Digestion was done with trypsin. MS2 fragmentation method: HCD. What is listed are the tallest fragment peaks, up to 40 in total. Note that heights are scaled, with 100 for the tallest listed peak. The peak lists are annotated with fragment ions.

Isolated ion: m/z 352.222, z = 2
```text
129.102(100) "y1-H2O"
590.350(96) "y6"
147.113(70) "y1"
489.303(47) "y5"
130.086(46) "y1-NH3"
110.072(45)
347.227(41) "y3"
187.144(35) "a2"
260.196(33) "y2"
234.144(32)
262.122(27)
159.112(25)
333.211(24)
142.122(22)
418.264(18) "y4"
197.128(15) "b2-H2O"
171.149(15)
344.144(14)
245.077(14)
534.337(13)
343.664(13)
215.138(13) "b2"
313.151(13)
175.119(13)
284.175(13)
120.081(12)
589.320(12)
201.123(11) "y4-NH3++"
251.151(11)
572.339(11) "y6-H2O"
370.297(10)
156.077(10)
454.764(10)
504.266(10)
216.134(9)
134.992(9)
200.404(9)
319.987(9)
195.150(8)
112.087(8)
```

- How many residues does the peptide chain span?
  Length: 7 residues.

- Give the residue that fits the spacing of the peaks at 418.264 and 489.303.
  Spacing 71.039 -> alanine (A), residue mass 71.037.

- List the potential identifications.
  * ITAASLK (0.99)